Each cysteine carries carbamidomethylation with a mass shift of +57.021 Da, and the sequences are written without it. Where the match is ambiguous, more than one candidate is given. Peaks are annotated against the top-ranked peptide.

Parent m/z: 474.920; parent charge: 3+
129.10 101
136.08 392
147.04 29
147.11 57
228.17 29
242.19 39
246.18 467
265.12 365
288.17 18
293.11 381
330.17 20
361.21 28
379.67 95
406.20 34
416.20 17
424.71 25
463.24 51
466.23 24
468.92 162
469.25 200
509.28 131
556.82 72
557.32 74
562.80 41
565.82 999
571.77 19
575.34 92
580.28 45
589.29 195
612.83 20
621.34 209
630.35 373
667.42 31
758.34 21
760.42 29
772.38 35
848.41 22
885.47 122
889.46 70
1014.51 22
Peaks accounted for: 147.11: y1; 246.18: y2; 361.21: y3; 575.34: y5; 288.17: y5^2; 760.42: y7; 889.46: y8; 509.28: y9^2; 565.82: y10^2; 630.35: y11^2; 293.11: b2; 406.20: b3; 848.41: b7; 424.71: b7^2; 589.29: b10^2; 129.10: y1-H2O; 228.17: y2-H2O; 556.82: y10-H2O^2; 557.32: y10-NH3^2; 621.34: y11-H2O^2; 416.20: b7-NH3^2; 466.23: b8-H2O^2; 580.28: b10-H2O^2; 265.12: a2; 468.92: prec-H2O^3; 469.25: prec-NH3^3; 242.19: LK internal; 330.17: TLD internal; 136.08: imm(Y)
Putative IDs:
1) YELKEGQTLDVK (high)
Modified residues: none; Chemical formula: C63H103N15O22; Theoretical neutral mass: 1421.7402 Da; Intensity explained: 91%; Bonds covered: 9 of 11; Order not shown by the fragments: G6-Q7, T8-L9

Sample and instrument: Experimental condition: run type: standard. Fragmentation: HCD. The peptides are synthetic standards.